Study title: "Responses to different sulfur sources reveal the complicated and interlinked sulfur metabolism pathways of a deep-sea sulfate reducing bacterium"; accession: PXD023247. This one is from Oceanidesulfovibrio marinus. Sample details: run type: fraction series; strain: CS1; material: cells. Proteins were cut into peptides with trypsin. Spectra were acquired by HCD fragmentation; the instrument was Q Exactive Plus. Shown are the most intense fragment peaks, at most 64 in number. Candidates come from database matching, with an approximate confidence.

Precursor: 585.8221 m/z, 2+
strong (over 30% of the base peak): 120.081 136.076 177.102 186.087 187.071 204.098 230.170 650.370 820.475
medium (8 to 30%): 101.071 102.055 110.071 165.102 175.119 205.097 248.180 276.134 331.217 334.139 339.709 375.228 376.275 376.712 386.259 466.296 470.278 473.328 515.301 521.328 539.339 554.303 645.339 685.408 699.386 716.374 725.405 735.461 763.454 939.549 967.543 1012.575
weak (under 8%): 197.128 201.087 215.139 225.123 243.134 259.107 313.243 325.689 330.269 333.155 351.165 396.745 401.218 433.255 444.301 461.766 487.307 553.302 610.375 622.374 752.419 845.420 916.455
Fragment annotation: 204.098 = y2 +QG | 351.165 = y3 +F | 521.328 = b2 +YK[+229.1629] | 650.370 = b3 +E | 763.454 = b4 +L | 820.475 = b5 +G | 967.543 = b6 +F | 186.087 = y2-H2O | 187.071 = y2-NH3 | 333.155 = y3-H2O | 334.139 = y3-NH3 | 622.374 = a3 | 735.461 = a4 | 939.549 = a6 | 101.071 = imm(Q) | 102.055 = imm(E) | 120.081 = imm(F) | 136.076 = imm(Y) | 230.170 = whole tag
Possible sequences:
  YK[+229.1629]ELGFQG, 98%
Chemical formula: C52[13C]4H84N11[15N]O15 | Calculated mass: 1169.6284 Da | Precursor mass error: +1.1 ppm | Matched intensity: 56% | Bond coverage: 5 of 7 | Protein match: Myoglobin (MB, P68082) | Position in protein: 147-154 | Protein's organism: Equus caballus | Neutral mass: 1169.630 Da | Residues whose order the peaks leave open: Y1-K2, Q7-G8